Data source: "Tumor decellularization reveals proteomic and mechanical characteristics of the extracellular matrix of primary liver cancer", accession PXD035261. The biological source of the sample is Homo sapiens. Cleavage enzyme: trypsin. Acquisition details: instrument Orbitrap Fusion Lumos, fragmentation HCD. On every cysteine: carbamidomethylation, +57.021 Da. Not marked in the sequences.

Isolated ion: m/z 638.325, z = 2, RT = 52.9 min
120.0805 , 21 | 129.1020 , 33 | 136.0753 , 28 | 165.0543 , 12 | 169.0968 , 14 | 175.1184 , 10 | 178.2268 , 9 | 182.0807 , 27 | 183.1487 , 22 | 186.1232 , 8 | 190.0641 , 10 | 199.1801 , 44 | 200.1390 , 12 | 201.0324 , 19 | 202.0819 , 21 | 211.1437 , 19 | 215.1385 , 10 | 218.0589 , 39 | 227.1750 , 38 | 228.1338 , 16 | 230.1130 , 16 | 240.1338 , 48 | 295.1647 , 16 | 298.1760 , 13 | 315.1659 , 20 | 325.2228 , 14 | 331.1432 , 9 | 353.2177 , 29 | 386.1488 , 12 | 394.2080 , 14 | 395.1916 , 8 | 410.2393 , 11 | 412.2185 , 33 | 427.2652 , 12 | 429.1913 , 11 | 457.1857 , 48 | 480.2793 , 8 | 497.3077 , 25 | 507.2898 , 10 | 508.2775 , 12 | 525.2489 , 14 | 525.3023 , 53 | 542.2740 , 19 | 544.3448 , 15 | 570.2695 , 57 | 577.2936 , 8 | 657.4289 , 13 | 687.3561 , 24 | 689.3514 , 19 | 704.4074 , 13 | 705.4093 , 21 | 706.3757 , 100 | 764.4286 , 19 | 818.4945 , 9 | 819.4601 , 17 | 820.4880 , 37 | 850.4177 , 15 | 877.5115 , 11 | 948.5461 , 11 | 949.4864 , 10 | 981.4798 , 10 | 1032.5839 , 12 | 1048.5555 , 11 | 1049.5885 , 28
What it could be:
* GCPAALPLSNLY: confident, 99%
Calculated monoisotopic mass: 1274.6329 Da
Cleavages seen: 6 of 11
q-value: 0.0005
Protein's organism: Homo sapiens
Residues the ladder does not order: G1-C2, P3-A4, P7-N10
Interpreted peaks:
| m/z | ion |
|---|---|
| 182.0807 | y1 |
| 295.1647 | y2 |
| 706.3757 | y6 |
| 819.4601 | y7 |
| 218.0589 | b2 |
| 386.1488 | b4 |
| 457.1857 | b5 |
| 570.2695 | b6 |
| 981.4798 | b10 |
| 689.3514 | y6-NH3 |
| 190.0641 | a2 |
| 429.1913 | a5 |
| 542.2740 | a6 |
| 240.1338 | int(PAA) |
| 298.1760 | int(PLS) |
| 315.1659 | int(LSN) |
| 353.2177 | int(PAAL) |
| 412.2185 | int(PLSN) |
| 525.3023 | int(PLSNL) |
| 136.0753 | imm(Y) |